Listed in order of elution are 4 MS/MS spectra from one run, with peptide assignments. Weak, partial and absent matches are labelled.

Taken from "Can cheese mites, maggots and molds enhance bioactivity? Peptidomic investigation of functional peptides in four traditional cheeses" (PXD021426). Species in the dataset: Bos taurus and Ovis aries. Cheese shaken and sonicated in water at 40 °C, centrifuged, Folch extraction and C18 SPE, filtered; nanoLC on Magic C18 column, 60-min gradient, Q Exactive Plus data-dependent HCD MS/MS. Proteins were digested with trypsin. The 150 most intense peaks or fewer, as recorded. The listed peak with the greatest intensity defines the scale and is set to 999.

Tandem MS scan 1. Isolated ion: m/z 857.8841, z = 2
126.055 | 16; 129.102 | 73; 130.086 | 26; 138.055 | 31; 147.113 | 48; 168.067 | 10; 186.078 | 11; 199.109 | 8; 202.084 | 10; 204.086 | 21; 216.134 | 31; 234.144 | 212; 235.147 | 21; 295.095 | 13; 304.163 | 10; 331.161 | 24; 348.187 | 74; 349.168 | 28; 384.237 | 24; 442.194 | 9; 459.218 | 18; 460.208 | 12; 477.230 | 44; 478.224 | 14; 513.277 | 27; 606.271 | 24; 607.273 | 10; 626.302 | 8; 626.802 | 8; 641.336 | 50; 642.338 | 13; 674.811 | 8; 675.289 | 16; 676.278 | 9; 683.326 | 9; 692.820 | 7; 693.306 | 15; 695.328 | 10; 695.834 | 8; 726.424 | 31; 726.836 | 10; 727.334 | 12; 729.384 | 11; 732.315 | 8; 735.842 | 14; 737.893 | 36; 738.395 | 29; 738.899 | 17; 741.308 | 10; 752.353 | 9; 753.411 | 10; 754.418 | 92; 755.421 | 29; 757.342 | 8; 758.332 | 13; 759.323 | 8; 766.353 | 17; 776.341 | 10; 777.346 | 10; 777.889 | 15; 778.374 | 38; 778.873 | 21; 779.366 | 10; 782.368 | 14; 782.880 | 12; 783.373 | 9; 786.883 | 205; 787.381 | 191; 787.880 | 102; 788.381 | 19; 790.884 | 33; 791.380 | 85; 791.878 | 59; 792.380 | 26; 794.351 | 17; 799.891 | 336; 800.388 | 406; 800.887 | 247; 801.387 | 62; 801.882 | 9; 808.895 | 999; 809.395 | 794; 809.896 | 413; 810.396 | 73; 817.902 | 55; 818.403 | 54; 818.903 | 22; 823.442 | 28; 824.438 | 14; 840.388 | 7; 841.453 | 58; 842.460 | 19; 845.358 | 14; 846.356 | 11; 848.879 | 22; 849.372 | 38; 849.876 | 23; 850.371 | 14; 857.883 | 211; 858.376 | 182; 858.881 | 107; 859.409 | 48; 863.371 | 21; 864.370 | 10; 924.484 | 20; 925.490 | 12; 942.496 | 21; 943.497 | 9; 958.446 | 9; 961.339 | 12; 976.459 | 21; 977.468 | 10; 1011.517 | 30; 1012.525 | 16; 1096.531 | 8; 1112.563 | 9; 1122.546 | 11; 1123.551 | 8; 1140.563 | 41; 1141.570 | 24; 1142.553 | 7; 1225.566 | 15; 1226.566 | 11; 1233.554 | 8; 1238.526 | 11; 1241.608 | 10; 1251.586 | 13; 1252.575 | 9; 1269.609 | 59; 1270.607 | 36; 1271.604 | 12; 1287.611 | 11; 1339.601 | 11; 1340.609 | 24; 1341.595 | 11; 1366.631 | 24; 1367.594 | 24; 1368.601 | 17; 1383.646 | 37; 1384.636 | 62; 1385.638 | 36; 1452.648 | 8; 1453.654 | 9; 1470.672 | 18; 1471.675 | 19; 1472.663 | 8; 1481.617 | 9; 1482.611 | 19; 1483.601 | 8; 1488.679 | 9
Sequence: LNREQLSTS[Phospho]EENSK [tentative] or LNREQLS[Phospho]TSEENSK [doubtful] or LNREQLST[Phospho]SEENSK [doubtful]
Source protein: Alpha-S2-casein (CSN1S2, P02663); Residues: 138-151; Protein's organism: Bos taurus
Peak identities (top candidate): y1 = 147.113, y2 = 234.144, y3 = 348.187, y4 = 477.230, y5 = 606.271, b3 = 384.237, b4 = 513.277, b5 = 641.336, b6 = 754.418, b7 = 841.453, b8 = 942.496, b11 = 1367.594, b12 = 1481.617, b12²⁺ = 741.308, y1-H2O = 129.102, y1-NH3 = 130.086, y2-H2O = 216.134, y3-NH3 = 331.161, y4-H2O = 459.218, y4-NH3 = 460.208, y6-H3PO4 = 675.289, y7-H3PO4 = 776.341, y8-H3PO4 = 863.371, y9-H3PO4 = 976.459, y11-H3PO4 = 1233.554, y12-H3PO4²⁺ = 695.328, y13-H3PO4²⁺ = 752.353, b7-H2O = 823.442, b8-H2O = 924.484, b9-H3PO4 = 1011.517, b10-H3PO4 = 1140.563, b11-H3PO4 = 1269.609, b12-H3PO4 = 1383.646, b12-H2O²⁺ = 732.315, b13-H3PO4 = 1470.672, b13-H3PO4²⁺ = 735.842, a6 = 726.424, parent-H3PO4²⁺ = 808.895, parent-H2O²⁺ = 848.879, parent-NH3²⁺ = 849.372, parent²⁺ = 857.883, NS internal = 202.084, y2 13C = 235.147, y5 13C = 607.273, b5 13C = 642.338, y12-H3PO4²⁺ 13C = 695.834, b6 13C = 755.421, y7-H3PO4 13C = 777.346, parent-H3PO4²⁺ 13C = 809.395, parent-H3PO4²⁺ 13C2 = 809.896, parent-H3PO4²⁺ 13C3 = 810.396, b7-H2O 13C = 824.438, b7 13C = 842.460, parent-NH3²⁺ 13C = 849.876, parent-NH3²⁺ 13C2 = 850.371, y8-H3PO4 13C = 864.370, b8-H2O 13C = 925.490, b8 13C = 943.497, y9-H3PO4 13C = 977.468, b9-H3PO4 13C = 1012.525, b10-H3PO4 13C = 1141.570, b11-H3PO4 13C = 1270.607, b11-H3PO4 13C2 = 1271.604, b11 13C = 1368.601, b13-H3PO4 13C = 1471.675

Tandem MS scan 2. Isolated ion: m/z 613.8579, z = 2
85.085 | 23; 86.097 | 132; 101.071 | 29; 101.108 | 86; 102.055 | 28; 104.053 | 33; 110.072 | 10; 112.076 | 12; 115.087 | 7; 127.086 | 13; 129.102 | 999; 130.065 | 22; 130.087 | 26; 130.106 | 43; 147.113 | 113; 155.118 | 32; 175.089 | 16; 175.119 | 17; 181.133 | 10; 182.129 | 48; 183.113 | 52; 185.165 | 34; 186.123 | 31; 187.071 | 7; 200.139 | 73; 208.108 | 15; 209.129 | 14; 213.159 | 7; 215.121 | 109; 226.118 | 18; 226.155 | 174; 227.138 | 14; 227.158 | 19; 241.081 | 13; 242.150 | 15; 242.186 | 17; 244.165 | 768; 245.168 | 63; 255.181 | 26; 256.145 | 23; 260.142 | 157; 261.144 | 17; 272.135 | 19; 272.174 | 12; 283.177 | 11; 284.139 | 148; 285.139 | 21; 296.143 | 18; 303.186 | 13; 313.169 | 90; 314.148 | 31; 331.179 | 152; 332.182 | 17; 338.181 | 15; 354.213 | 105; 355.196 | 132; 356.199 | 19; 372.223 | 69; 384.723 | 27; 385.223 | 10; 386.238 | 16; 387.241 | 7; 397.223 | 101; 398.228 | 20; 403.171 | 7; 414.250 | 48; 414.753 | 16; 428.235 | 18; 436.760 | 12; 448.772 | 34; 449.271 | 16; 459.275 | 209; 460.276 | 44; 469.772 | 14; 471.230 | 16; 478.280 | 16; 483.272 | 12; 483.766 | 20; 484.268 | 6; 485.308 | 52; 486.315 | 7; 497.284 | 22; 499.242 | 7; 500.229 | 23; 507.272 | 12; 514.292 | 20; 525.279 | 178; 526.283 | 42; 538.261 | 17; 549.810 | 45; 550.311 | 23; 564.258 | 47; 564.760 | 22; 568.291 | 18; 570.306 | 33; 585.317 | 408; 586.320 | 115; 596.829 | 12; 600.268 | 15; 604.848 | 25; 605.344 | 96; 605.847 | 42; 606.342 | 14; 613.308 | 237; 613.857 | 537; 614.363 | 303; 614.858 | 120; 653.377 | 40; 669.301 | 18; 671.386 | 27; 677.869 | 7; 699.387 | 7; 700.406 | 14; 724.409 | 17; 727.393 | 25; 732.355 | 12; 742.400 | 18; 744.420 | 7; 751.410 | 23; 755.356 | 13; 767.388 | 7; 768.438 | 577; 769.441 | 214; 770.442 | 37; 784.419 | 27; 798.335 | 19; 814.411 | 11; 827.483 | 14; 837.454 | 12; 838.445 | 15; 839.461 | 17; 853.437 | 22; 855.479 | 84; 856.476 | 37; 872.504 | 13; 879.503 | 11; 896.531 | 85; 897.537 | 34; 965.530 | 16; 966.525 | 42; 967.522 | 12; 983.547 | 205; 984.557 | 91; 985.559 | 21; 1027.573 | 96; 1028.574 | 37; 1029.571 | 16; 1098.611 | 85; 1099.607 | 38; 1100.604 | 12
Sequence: KAMKPWIQPK [confident]
Bond coverage: 9 of 9; Source protein: Alpha-S2-casein (CSN1S2, P02663); Residues: 203-212; Protein's organism: Bos taurus; Peptide ends: one end was not made by the enzyme; Order not fixed by the main ion series: none
Peak identities: y1 = 147.113, y2 = 244.165, y3 = 372.223, y4 = 485.308, y5 = 671.386, y6 = 768.438, y6²⁺ = 384.723, y7 = 896.531, y7²⁺ = 448.772, y8 = 1027.573, y8²⁺ = 514.292, y9 = 1098.611, y9²⁺ = 549.810, b2 = 200.139, b3 = 331.179, b4 = 459.275, b6 = 742.400, b8 = 983.547, y1-H2O = 129.102, y1-NH3 = 130.087, y2-H2O = 226.155, y2-NH3 = 227.138, y3-H2O = 354.213, y3-NH3 = 355.196, y6-NH3 = 751.410, y7-NH3 = 879.503, b2-H2O = 182.129, b2-NH3 = 183.113, b3-H2O = 313.169, b8-H2O = 965.530, b8-NH3 = 966.525, b8-H2O²⁺ = 483.272, b8-NH3²⁺ = 483.766, a1 = 101.108, a3 = 303.186, parent-H2O²⁺ = 604.848, parent-NH3²⁺ = 605.344, parent²⁺ = 613.857, QP internal = 226.118, IQ internal = 242.150, PW-CO internal = 256.145, MK internal = 260.142, PW internal = 284.139, PWI internal = 397.223, PWIQ internal = 525.279, Imm-L/I = 86.097, Imm-Q = 101.071, Imm-M = 104.053, y1-H2O 13C = 130.106, y2-H2O 13C = 227.158, y2 13C = 245.168, MK internal 13C = 261.144, PW internal 13C = 285.139, b3 13C = 332.182, y3-NH3 13C = 356.199, y6²⁺ 13C = 385.223, PWI internal 13C = 398.228, y7²⁺ 13C = 449.271, b4 13C = 460.276, b8-NH3²⁺ 13C = 484.268, y4 13C = 486.315, PWIQ internal 13C = 526.283, y9²⁺ 13C = 550.311, parent-NH3²⁺ 13C = 605.847, parent²⁺ 13C = 614.363, y6 13C = 769.441, y6 13C2 = 770.442, y7 13C = 897.537, b8-NH3 13C = 967.522, b8 13C = 984.557, b8 13C2 = 985.559, y8 13C = 1028.574, y8 13C2 = 1029.571, y9 13C = 1099.607, y9 13C2 = 1100.604

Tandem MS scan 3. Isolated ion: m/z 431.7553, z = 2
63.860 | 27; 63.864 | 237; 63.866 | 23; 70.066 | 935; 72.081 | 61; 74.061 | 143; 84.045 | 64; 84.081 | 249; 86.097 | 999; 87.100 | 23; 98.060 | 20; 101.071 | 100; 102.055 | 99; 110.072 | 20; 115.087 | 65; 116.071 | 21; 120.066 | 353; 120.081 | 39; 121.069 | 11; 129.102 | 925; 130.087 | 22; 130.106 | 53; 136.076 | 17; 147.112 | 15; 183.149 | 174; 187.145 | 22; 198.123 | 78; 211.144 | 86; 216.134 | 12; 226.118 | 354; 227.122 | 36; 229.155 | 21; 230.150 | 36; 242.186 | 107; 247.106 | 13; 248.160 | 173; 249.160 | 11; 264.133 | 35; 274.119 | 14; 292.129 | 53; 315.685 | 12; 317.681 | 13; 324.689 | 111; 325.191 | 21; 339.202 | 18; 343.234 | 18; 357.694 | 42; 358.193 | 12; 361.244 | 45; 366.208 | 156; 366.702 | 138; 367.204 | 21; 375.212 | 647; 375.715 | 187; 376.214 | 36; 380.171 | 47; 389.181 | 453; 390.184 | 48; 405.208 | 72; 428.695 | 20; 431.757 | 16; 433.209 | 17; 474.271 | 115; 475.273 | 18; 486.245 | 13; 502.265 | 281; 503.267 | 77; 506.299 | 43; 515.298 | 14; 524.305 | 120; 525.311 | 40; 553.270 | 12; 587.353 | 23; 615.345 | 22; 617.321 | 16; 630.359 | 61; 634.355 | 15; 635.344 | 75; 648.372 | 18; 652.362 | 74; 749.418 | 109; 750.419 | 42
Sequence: QYLPLTK [doubtful]
Peak identities: y1 = 147.112, y2 = 248.160, y3 = 361.244, b2 = 292.129, b3 = 405.208, b4 = 502.265, b5 = 615.345, y1-H2O = 129.102, y1-NH3 = 130.087, y2-H2O = 230.150, y3-H2O = 343.234, b2-H2O = 274.119, a1 = 101.071, a2 = 264.133, a4 = 474.271, a5 = 587.353, parent²⁺ = 431.757, Imm-P = 70.066, Imm-T = 74.061, Imm-Q-NH3 = 84.045, Imm-K-NH3 = 84.081, Imm-L/I = 86.097, Imm-Y = 136.076, Imm-L/I 13C = 87.100, y1-H2O 13C = 130.106, a4 13C = 475.273, b4 13C = 503.267

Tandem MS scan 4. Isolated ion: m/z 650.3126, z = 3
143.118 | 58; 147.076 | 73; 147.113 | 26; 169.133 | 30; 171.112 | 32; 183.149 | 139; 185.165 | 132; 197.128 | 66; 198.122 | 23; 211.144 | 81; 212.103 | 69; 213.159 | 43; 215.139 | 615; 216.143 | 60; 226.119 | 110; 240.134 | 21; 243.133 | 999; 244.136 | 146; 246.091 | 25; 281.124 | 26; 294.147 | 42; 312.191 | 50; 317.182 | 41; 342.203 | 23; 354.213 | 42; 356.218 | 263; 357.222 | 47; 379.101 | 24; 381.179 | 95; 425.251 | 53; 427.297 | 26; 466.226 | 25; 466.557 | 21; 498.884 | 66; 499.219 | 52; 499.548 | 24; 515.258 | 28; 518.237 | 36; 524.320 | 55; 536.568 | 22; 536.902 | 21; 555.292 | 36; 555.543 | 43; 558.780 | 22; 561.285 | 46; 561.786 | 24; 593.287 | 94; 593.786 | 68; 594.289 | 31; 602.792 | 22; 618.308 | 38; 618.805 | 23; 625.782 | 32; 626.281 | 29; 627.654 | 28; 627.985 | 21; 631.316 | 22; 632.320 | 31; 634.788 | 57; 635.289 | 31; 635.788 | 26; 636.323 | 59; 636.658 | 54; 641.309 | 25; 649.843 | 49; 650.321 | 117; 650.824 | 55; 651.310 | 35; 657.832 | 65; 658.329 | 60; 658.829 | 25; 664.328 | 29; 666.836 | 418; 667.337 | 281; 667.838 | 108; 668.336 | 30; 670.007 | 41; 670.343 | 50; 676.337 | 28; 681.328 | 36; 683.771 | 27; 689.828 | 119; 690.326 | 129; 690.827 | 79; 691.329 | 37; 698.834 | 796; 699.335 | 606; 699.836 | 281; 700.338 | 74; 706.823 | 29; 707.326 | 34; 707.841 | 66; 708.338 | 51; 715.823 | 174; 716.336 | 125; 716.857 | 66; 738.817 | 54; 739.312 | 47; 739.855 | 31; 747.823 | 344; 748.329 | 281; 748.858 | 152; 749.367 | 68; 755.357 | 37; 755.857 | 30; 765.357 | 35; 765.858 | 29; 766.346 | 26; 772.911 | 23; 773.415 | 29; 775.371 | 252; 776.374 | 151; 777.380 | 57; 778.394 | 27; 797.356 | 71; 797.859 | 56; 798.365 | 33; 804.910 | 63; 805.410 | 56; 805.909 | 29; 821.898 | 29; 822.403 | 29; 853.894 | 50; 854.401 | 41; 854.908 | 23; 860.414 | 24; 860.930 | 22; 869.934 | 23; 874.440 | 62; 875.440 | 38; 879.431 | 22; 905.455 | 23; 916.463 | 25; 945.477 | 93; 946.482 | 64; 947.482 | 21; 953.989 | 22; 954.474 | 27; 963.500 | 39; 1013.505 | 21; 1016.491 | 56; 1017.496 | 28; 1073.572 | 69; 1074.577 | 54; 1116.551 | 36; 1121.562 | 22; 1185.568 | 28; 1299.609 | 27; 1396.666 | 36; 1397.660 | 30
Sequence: LEIVPNS[Phospho]AEERLHSM[Oxidation]K [confident]
Bond coverage: 10 of 15; Source protein: Alpha-S1-casein (CSN1S1, P02662); Residues: 124-139; Protein's organism: Bos taurus; Peptide ends: one end was not made by the enzyme; Order not fixed by the main ion series: L1-E2, P5-S7, A8-E9, E10-R11
Peak identities: y1 = 147.113, y2 = 294.147, y3 = 381.179, y4 = 518.237, y5 = 631.316, y7 = 916.463, y9 = 1116.551, y9²⁺ = 558.780, y12²⁺ = 747.823, y13²⁺ = 797.356, y14²⁺ = 853.894, b2 = 243.133, b3 = 356.218, b12²⁺ = 716.336, y3-CH4SO = 317.182, y10-H3PO4 = 1185.568, y10-H3PO4²⁺ = 593.287, y11-H3PO4 = 1299.609, y12-H3PO4 = 1396.666, y12-H3PO4²⁺ = 698.834, y12-CH4SO²⁺ = 715.823, y12-H2O²⁺ = 738.817, y13-CH4SO²⁺ = 765.357, y14-H3PO4²⁺ = 804.910, y14-CH4SO²⁺ = 821.898, b12-NH3²⁺ = 707.841, a2 = 215.139, VP-CO internal = 169.133, IV-CO internal = 185.165, VP internal = 197.128, PN internal = 212.103, IV internal = 213.159, EIV internal = 342.203, PNS[Phospho] internal = 379.101, a2 13C = 216.143, b2 13C = 244.136, b3 13C = 357.222, y10-H3PO4²⁺ 13C = 593.786, y10-H3PO4²⁺ 13C2 = 594.289, y12-H3PO4²⁺ 13C = 699.335, y12-H3PO4²⁺ 13C2 = 699.836, y12-H3PO4²⁺ 13C3 = 700.338, b12-NH3²⁺ 13C = 708.338, y12-H2O²⁺ 13C = 739.312, y12²⁺ 13C = 748.329, y13-CH4SO²⁺ 13C = 765.858, y13²⁺ 13C = 797.859, y13²⁺ 13C2 = 798.365, y14-H3PO4²⁺ 13C = 805.410, y14-H3PO4²⁺ 13C2 = 805.909, y14-CH4SO²⁺ 13C = 822.403, y14²⁺ 13C = 854.401, y14²⁺ 13C2 = 854.908, y12-H3PO4 13C = 1397.660